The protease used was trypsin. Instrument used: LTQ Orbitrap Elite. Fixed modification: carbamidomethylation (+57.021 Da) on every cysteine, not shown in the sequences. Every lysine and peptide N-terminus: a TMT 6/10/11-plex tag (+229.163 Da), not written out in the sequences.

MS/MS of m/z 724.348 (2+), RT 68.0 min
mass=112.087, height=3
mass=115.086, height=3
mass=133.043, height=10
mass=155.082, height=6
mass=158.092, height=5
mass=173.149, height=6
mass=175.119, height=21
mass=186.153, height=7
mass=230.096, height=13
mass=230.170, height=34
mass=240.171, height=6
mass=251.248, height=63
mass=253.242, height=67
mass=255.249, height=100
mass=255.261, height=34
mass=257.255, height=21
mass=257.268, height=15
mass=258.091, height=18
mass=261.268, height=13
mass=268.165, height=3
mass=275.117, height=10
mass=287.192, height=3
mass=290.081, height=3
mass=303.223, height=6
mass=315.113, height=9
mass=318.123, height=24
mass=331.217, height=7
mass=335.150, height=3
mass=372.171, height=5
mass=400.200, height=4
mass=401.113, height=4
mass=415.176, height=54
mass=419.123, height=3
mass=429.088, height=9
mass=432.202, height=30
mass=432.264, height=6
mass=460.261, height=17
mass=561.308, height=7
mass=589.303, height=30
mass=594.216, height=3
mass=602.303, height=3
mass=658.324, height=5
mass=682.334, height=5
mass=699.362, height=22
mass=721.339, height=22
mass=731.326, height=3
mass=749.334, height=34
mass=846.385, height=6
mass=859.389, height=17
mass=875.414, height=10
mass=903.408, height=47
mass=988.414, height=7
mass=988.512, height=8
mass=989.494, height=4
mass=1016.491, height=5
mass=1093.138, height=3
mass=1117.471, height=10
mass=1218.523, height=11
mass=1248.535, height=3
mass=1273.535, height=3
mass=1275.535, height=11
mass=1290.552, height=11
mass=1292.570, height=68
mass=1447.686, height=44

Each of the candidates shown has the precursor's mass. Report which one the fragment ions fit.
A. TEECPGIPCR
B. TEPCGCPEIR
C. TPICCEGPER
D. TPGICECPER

Candidate A, TEECPGIPCR.

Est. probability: 99%
Peak assignments: immonium R-NH3 at 112.087, immonium C(cam) at 133.043, y1-NH3 at 158.092, y1 at 175.119, whole tag at 230.170, internal PGI at 268.165, a1 at 303.223, internal CPG at 315.113, y2-NH3 at 318.123, b1 at 331.217, y2 at 335.150, internal EEC-H2O at 401.113, y3-NH3 at 415.176, internal EEC at 419.123, y3 at 432.202, a2 at 432.264, b2 at 460.261, a3 at 561.308, b3 at 589.303, y5 at 602.303, y6-NH3 at 682.334, y6 at 699.362, a4 at 721.339, b4-H2O at 731.326, b4 at 749.334, b5 at 846.385, y7 at 859.389, a6 at 875.414, b6 at 903.408, b7 at 1016.491, y9 at 1117.471, parent at 1447.686